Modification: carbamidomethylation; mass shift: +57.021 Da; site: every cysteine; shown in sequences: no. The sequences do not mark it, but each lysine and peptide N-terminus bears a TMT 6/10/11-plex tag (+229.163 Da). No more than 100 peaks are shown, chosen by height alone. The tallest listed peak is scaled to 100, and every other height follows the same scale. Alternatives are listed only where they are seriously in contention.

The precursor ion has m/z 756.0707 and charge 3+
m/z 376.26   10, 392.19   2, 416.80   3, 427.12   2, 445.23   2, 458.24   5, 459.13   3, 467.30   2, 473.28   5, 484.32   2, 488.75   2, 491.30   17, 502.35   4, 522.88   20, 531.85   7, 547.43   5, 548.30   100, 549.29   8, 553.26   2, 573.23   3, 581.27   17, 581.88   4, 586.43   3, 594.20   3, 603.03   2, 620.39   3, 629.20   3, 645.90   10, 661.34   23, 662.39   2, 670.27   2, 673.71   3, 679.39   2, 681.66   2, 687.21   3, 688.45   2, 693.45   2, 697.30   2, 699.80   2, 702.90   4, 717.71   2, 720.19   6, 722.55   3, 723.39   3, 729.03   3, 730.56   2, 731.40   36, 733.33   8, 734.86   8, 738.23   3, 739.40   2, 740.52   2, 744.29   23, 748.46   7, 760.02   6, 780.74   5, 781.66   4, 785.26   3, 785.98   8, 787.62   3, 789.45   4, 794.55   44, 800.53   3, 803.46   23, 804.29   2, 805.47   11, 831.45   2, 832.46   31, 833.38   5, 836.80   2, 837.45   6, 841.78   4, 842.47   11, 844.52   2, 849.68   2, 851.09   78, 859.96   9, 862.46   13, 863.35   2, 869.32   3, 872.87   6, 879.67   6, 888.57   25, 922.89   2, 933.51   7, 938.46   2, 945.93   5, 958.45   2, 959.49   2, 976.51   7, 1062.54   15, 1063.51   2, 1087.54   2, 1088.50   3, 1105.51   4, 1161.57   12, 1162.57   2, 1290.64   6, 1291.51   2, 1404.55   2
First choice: GADFLVTEVENGGSLGS(+27.99)K
Conf.: 90%
Elemental formula: C93[13C]8H162N22[15N]2O34 | Calculated monoisotopic mass: 2265.1894 Da | Precursor error: +0.4 ppm | Bond coverage: 14 of 17 | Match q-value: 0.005 | Protein match: Pyruvate kinase PKM (PKM, P14618) | Species: Homo sapiens
Fragment ions:
m/z 376.26: y1
m/z 491.30: y2
m/z 548.30: y3
m/z 661.34: y4
m/z 748.46: y5
m/z 805.47: y6
m/z 862.46: y7
m/z 976.51: y8
m/z 488.75: y8++
m/z 1105.51: y9
m/z 620.39: b4
m/z 733.33: b5
m/z 832.46: b6
m/z 933.51: b7
m/z 1062.54: b8
m/z 1161.57: b9
m/z 581.27: b9++
m/z 1290.64: b10
m/z 645.90: b10++
m/z 702.90: b11++
m/z 731.40: b12++
m/z 803.46: b14++
m/z 859.96: b15++
m/z 959.49: y8-NH3
m/z 794.55: b14-H2O++
m/z 851.09: b15-H2O++
m/z 888.57: b16++ or y15-H2O++
m/z 549.29: y3 isotope
m/z 662.39: y4 isotope
m/z 833.38: b6 isotope
m/z 863.35: y7 isotope
m/z 1063.51: b8 isotope
m/z 1162.57: b9 isotope
m/z 1291.51: b10 isotope

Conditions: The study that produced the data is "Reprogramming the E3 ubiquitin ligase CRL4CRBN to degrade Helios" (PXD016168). The sample was obtained from Homo sapiens. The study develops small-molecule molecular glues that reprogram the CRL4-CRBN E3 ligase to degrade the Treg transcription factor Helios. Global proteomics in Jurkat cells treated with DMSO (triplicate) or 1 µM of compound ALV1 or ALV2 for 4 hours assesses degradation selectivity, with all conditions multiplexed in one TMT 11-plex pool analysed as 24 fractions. Sample details: run type: fraction series; strain: Jurkat; material: cells; health: T-cell acute lymphoblastic leukemia cell line; time: 4 hours; tmt channels: vehicle (DMSO) x3, ALV1 1 µM, ALV2 1 µM; fraction: 4. Cleaved with trypsin. The instrument was Orbitrap Fusion Lumos, and the fragmentation method was CID. The fragment scans are low resolution (about ±0.5 m/z).